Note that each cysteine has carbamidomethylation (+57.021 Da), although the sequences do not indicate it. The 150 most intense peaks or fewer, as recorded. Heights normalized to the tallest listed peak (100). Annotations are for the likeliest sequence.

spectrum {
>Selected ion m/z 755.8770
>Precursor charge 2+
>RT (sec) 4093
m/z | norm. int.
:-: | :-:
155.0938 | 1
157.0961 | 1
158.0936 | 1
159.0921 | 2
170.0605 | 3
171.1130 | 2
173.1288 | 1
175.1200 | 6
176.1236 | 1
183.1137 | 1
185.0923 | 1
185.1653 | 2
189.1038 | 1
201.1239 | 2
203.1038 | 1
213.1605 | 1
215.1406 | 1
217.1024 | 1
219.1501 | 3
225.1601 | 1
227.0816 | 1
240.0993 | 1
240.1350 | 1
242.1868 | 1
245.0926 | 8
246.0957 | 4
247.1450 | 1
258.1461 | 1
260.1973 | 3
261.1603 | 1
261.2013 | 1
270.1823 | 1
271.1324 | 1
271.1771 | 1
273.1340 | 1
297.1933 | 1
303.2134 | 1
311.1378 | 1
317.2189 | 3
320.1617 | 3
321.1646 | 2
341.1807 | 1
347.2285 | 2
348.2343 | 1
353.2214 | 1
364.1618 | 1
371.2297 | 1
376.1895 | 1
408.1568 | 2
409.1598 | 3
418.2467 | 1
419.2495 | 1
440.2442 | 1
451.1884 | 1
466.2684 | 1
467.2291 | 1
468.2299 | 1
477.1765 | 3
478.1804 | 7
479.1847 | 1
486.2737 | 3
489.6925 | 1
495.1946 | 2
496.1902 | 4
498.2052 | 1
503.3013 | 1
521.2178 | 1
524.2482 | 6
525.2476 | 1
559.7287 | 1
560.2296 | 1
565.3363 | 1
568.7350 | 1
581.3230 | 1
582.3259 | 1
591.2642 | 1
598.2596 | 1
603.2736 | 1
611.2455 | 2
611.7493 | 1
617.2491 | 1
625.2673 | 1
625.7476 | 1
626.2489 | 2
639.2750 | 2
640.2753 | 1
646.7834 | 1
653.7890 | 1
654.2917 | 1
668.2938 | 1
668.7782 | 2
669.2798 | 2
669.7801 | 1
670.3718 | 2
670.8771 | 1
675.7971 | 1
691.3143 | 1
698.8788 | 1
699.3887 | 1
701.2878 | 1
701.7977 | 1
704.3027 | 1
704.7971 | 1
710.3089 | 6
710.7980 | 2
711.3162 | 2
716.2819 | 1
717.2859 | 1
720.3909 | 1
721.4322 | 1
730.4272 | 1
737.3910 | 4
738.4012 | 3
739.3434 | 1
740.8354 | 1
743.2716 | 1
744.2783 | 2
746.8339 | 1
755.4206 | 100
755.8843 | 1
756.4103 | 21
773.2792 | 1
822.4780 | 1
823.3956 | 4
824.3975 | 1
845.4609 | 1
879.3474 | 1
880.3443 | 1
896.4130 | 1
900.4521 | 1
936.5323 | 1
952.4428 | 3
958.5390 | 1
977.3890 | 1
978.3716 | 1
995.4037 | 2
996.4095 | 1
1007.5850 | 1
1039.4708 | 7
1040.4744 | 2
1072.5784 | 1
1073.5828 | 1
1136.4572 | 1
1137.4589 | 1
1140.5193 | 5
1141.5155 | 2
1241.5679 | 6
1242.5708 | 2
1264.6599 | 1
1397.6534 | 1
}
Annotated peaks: 175.1200 = y1 | 467.2291 = y3 | 524.2482 = y4 | 639.2750 = y5 | 710.3089 = y6 | 823.3956 = y7 | 952.4428 = y8 | 1039.4708 = y9 | 1140.5193 = y10 | 1241.5679 = y11 | 1397.6534 = y13 | 171.1130 = b2 | 270.1823 = b3 | 371.2297 = b4 | 158.0936 = y1-NH3 | 353.2214 = b4-H2O | 242.1868 = a3 | 240.1350 = internal GVT-H2O | 258.1461 = internal GVT | 176.1236 = y1 isotope | 525.2476 = y4 isotope | 640.2753 = y5 isotope | 711.3162 = y6 isotope | 824.3975 = y7 isotope | 1040.4744 = y9 isotope | 1141.5155 = y10 isotope | 1242.5708 = y11 isotope
First choice: LGVTTSEIADGYER - very strong
Formula: C64H103N17O25; Cleavages seen: 12 of 13; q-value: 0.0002; Measured neutral mass: 1509.739 Da

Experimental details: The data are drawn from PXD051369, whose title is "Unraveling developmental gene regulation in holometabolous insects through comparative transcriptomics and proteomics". The specimen is from Bombyx mori. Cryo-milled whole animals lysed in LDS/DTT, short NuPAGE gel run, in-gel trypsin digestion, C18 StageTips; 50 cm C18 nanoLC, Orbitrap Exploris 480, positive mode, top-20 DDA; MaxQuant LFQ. Enzyme used for proteolysis: trypsin. Fragmentation was carried out by HCD, with Orbitrap Exploris 480 as the instrument.